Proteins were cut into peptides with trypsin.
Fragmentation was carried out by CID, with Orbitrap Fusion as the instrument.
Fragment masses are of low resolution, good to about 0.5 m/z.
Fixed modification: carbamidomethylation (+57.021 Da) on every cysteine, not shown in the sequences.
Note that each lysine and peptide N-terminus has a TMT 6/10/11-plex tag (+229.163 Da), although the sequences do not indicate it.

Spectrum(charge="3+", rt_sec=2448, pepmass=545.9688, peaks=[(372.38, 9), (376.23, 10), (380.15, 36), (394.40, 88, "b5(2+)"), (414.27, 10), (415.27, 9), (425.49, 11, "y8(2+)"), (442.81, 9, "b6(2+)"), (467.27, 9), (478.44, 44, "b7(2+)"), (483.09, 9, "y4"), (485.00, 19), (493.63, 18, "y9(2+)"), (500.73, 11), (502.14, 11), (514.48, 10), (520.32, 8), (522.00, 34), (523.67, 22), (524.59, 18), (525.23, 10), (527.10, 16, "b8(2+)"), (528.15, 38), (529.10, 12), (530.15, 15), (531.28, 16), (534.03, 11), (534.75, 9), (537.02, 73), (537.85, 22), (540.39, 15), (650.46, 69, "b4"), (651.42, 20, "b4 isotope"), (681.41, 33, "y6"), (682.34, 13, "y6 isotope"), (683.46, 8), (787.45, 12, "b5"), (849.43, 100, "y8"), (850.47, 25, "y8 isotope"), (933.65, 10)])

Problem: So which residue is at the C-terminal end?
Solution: Arginine [R].

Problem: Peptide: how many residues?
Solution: It has 13 residues.

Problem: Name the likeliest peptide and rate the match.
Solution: VSPHHPAPTPNPR [firm, 99%]

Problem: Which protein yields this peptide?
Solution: Runt-related transcription factor 1 (RUNX1, Q01196), residues 211 to 223.

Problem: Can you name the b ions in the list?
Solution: b4, b5, b6, b7 and b8.

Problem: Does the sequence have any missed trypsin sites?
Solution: No site was missed.